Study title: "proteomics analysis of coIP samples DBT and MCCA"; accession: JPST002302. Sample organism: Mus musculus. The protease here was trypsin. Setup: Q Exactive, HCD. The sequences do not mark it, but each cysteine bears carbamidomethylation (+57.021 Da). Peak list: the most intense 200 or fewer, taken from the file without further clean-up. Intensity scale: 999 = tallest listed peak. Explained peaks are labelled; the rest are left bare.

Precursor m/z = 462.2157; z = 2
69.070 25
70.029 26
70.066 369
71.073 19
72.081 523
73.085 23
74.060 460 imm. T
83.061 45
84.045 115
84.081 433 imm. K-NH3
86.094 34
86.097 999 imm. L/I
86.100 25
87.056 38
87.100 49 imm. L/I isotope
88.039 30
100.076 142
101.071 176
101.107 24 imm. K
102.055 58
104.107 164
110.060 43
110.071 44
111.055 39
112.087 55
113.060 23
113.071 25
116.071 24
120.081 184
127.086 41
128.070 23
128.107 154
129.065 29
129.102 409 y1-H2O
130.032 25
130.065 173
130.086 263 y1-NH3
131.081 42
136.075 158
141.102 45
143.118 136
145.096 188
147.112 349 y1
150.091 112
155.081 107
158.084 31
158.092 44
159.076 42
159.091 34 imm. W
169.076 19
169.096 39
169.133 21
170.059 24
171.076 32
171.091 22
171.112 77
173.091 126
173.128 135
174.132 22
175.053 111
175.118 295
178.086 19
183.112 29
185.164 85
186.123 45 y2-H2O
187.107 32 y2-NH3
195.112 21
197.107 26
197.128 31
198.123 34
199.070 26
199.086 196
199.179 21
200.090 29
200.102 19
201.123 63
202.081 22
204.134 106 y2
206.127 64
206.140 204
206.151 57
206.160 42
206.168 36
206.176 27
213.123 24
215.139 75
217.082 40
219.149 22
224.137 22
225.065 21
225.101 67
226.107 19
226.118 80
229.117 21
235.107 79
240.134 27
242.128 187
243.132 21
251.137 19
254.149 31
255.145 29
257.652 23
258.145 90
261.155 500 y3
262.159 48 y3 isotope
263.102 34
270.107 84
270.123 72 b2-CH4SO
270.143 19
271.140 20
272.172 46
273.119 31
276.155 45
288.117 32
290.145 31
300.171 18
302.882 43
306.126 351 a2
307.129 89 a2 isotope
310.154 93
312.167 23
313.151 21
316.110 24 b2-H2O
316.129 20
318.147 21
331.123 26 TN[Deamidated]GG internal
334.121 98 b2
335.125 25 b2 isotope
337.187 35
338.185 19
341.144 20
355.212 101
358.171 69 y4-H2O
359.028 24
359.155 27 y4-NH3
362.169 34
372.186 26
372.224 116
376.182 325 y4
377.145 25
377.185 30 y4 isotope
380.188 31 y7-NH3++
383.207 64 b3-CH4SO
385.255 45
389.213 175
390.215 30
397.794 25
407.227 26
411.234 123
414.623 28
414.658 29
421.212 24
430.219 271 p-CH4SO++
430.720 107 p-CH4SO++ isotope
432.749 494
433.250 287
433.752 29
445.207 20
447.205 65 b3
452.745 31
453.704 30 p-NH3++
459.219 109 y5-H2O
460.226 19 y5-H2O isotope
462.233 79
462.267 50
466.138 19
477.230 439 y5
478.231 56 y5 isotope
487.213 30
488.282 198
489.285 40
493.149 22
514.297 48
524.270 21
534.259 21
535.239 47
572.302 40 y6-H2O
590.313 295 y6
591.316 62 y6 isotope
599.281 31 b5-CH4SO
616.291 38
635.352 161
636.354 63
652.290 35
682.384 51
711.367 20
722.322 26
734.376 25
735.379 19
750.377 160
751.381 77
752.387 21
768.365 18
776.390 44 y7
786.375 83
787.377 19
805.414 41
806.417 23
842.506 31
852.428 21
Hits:
  M[Oxidation]WITN[Deamidated]GGK - high
Error: -5.4 ppm
Backbone bonds with an ion: 7 of 7
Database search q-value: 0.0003
From protein: Medium-chain specific acyl-CoA dehydrogenase, mitochondrial (Acadm, P45952)
Taxon: Mus musculus
Neutral mass: 922.417 Da
Residues whose order the peaks leave open: none